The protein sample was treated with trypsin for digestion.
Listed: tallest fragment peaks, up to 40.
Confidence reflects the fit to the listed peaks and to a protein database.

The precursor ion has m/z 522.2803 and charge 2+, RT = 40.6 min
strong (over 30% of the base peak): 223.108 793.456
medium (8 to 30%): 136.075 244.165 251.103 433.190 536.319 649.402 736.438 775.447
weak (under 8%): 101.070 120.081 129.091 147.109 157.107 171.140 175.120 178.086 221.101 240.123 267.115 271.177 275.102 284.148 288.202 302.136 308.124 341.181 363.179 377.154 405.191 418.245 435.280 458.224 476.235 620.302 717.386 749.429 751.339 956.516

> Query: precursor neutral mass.
1042.546 Da. Working: subtract the proton mass 1.00728 from the m/z, then multiply by 2.

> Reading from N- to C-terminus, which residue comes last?
Arginine, R.

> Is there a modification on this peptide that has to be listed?
No.

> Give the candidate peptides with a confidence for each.
SYGSLTFLR
Certainty: 99%

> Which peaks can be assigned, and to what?
imm F 120.081; imm Y 136.075; y1-H2O 157.107; y1 175.120; a2 223.108; b2 251.103; y2-NH3 271.177; y2 288.202; b3 308.124; y3-NH3 418.245; y4 536.319; y5 649.402; y6 736.438; y7-H2O 775.447; y7 793.456; y8 956.516